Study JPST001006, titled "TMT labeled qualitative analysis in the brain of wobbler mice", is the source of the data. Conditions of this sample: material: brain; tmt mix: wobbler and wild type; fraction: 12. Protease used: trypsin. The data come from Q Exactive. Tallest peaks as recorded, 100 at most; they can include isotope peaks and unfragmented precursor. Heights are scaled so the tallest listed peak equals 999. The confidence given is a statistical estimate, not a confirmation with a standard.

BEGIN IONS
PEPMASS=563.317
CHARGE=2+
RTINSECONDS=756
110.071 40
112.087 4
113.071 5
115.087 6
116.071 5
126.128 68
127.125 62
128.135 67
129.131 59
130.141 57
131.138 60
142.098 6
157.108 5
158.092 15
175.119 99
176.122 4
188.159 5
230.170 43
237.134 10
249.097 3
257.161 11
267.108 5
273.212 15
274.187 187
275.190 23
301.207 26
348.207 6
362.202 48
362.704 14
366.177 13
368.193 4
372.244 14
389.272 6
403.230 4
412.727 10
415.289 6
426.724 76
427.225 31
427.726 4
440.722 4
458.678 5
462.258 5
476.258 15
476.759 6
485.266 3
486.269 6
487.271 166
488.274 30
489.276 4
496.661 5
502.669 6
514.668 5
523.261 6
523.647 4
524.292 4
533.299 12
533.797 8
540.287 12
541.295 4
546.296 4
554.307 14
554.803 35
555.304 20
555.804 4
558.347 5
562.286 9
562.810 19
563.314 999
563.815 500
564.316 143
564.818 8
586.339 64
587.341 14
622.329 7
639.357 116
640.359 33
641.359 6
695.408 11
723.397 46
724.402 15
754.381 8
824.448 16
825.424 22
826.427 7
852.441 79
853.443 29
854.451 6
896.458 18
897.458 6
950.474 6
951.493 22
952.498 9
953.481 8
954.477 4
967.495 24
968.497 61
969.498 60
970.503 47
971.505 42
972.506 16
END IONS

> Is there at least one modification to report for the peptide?
Yes, modified as follows: a TMT 6/10/11-plex tag on the N-terminus.

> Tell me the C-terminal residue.
Arginine, i.e. R.

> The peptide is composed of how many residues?
It contains 8 residues.

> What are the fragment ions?
563.314 (precursor^2) | 563.815 (precursor^2 M+1) | 274.187 (y2) | 487.271 (b3) | 564.316 (precursor^2 M+2) | 639.357 (y5) | 175.119 (y1) | 852.441 (b6) | 426.724 (b6^2) | 126.128 (reporter) | 128.135 (reporter) | 586.339 (b4) | 127.125 (reporter) | 131.138 (reporter) | 129.131 (reporter) | 130.141 (reporter) | 362.202 (b5^2) | 723.397 (b5) | 230.170 (tag ion) | 110.071 (imm H) | 554.803 (precursor-NH3^2) | 640.359 (y5 M+1) | 427.225 (b6^2 M+1) | 488.274 (b3 M+1) | 853.443 (b6 M+1) | 301.207 (b1) | 275.190 (y2 M+1) | 825.424 (y7) | 555.304 (precursor-NH3^2 M+1) | 824.448 (a6) | 273.212 (a1) | 724.402 (b5 M+1) | 158.092 (y1-NH3) | 476.258 (b7^2) | 587.341 (b4 M+1) | 372.244 (b2) | 362.704 (b5^2 M+1) | 554.307 (precursor-H2O^2) | 366.177 (int. VHE) | 540.287 (y4) | 257.161 (y2-NH3) | 695.408 (a5) | 237.134 (int. VH) | 564.818 (precursor^2 M+3) | 754.381 (y6) | 826.427 (y7 M+1) | 622.329 (y5-NH3) | 476.759 (b7^2 M+1) | 523.261 (y4-NH3) | 641.359 (y5 M+2) | 854.451 (b6 M+2) | 267.108 (int. HE) | 558.347 (a4) | 157.108 (y1-H2O) | 555.804 (precursor-NH3^2 M+2) | 403.230 (y3) | 176.122 (y1 M+1) | 112.087 (imm R-NH3) | 489.276 (b3 M+2) | 427.726 (b6^2 M+2) | 541.295 (y4 M+1) | 249.097 (int. HE-H2O)

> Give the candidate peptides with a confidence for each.
(tmt)-AADVHEVR
P(correct): 0.99

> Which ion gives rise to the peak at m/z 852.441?
The ion observed at m/z 852.441 is b6. It represents the first 6 residues (AADVHE), charge 1+.

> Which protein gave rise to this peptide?
Pyruvate kinase PKM (Pkm, P52480), residues 248 to 255.

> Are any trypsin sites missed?
The peptide contains none.